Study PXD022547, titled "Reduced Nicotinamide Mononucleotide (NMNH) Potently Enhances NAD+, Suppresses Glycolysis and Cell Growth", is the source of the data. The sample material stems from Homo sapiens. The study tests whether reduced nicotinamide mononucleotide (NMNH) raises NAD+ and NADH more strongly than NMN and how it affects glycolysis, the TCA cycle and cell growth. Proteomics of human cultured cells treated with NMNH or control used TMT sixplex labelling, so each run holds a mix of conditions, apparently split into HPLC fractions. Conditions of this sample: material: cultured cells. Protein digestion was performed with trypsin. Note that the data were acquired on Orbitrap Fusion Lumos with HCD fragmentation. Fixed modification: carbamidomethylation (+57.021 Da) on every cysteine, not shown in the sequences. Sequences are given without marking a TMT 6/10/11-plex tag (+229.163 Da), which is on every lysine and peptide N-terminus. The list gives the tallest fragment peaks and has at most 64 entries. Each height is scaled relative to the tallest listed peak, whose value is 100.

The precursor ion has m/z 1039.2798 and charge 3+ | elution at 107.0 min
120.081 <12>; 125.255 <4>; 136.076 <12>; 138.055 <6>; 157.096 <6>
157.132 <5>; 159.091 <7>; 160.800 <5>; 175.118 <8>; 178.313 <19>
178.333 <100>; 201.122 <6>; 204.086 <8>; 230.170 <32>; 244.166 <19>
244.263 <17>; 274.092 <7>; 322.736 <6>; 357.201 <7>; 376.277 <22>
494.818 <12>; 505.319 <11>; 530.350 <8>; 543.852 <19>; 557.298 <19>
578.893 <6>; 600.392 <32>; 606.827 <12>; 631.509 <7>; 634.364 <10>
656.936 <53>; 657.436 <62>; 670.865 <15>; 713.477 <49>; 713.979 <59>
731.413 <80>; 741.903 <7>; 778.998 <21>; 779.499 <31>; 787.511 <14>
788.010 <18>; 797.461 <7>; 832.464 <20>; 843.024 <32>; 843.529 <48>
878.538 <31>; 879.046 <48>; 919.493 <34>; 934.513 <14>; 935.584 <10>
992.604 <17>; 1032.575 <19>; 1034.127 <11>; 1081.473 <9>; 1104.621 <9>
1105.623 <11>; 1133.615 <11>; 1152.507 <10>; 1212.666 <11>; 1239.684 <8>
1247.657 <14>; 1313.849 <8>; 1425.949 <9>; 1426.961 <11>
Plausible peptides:
- TLGKEVLLLMQALNTLSTPEEK (confidence 0.99)
Modifications: only the fixed ones; Chemical formula: C131[13C]12H246N29[15N]3O41S; Error: -0.2 ppm; Explained intensity: 62%; Cleavages seen: 16 of 21; From protein: Gamma-taxilin (TXLNG, Q9NUQ3); Location: 134-155; Protein's organism: Homo sapiens; Precursor neutral mass: 3114.818 Da
Fragment annotation:
  731.41 y4
  657.44 b8(2+) iso1
  713.98 b9(2+) iso1
  656.94 b8(2+)
  713.48 b9(2+)
  843.53 b11(2+) iso1
  879.05 b12(2+) iso1
  919.49 y6
  600.39 b7(2+)
  230.17 intact tag
  843.02 b11(2+)
  779.50 b10(2+) iso1
  878.54 b12(2+)
  376.28 y1
  779.00 b10(2+)
  832.46 y5
  1032.58 y7
  543.85 b6(2+)
  1247.66 y9
  1426.96 b9 iso1
  1133.62 y8
  505.32 y2
  1034.13 b15-NH3(2+)
  634.36 y3
  1425.95 b9
  357.20 y4-H2O(2+)